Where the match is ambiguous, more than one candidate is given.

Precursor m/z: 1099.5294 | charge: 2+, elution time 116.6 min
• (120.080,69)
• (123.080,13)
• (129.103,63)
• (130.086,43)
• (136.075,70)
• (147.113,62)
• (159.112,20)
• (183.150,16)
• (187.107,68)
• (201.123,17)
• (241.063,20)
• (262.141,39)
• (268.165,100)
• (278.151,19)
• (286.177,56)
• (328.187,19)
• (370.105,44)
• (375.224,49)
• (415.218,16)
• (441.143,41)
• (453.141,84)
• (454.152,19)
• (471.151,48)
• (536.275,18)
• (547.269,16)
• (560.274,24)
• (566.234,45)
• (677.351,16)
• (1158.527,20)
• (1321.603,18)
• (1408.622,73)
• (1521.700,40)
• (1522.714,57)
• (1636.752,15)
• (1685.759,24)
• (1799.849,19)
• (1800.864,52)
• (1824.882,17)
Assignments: 147.113 y1; 262.141 y2; 375.224 y3; 1158.527 y10; 1321.603 y11; 1408.622 y12; 1521.700 y13; 187.107 b2; 286.177 b3; 677.351 b6; 129.103 y1-18; 130.086 y1-17; 268.165 b3-18; 159.112 a2; 201.123 internal LS; 328.187 internal VLD; 415.218 internal SVLD; 136.075 immonium Y; 1522.714 y13+i
Proposed peptides:
- VSVLDYLSYAVYQQGDLDK, carrying a sodium ion in place of a proton (+21.982 Da) at an undetermined site (highly likely, 90%)
Protein: Prolyl 4-hydroxylase subunit alpha-1 (P4ha1, P54001); Position in protein: 205-223; Measured neutral mass: 2197.044 Da

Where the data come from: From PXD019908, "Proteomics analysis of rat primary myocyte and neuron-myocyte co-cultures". Material from Rattus norvegicus was analysed. Conditions of this sample: material: neonatal cardiomyocyte and sympathetic neuron co-culture cells; treatment: co-culture with sympathetic stellate neurons. The peptides result from digestion with trypsin. Instrument = Q Exactive.